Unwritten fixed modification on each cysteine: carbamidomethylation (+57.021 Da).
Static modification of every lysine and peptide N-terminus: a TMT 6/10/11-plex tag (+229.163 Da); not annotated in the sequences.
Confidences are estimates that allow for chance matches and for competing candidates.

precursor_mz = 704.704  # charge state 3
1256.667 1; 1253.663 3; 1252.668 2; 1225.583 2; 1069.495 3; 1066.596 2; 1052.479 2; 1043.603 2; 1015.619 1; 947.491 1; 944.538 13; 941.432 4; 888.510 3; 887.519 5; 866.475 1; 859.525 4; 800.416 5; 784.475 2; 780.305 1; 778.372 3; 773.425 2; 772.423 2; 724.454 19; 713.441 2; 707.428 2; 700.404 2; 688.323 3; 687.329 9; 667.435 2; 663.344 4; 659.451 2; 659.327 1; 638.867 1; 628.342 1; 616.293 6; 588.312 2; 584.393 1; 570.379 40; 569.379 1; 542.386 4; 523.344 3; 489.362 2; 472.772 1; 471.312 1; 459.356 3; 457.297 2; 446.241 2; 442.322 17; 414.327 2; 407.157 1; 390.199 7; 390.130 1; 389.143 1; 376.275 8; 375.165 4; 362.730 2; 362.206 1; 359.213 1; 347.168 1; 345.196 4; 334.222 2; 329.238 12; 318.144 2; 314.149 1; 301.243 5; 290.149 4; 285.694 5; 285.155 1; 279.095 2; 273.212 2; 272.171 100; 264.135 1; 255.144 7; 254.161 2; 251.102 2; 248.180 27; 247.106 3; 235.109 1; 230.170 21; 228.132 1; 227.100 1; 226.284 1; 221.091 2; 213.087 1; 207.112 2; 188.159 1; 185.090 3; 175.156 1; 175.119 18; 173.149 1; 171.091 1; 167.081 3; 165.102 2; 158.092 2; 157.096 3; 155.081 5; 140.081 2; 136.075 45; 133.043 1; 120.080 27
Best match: VIQPGYGVQYDYLDPR, probability 99%
Modified residues: only the fixed ones
Elemental formula: C95[13C]4H147N22[15N]O28
Share of listed intensity explained: 66%
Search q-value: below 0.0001
Order taken from the database: Y12-D14
Interpreted peaks:
136.075 imm. Y
155.081 internal PG
157.096 internal GV
158.092 y(1)-NH3
175.119 y(1)
185.090 internal DP-CO
213.087 internal DP
221.091 internal GY
228.132 internal VQ
230.170 whole tag
251.102 internal YD-CO
254.161 y(2)-H2O
255.144 y(2)-NH3
272.171 y(2)
279.095 internal YD
285.155 internal GVQ
301.243 a(1)
318.144 internal PGY
329.238 b(1)
375.165 internal PGYG
407.157 internal QYD
414.327 a(2)
442.322 b(2)
542.386 a(3)
570.379 b(3)
663.344 y(5)
667.435 b(4)
707.428 b(5)-NH3
724.454 b(5)
778.372 y(6)
859.525 a(6)
887.519 b(6)
941.432 y(7)
944.538 b(7)
1043.603 b(8)
1069.495 y(8)
1225.583 y(10)

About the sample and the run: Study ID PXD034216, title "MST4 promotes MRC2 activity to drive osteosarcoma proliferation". The biological material was derived from Homo sapiens. Conditions of this sample: strain: SaOS-2; material: osteosarcoma cells; tmt mix: MST4 overexpression and empty vector control, three replicates each. Proteolysis was carried out with trypsin. Mass spectrometer: Orbitrap Fusion. Fragmentation method: HCD.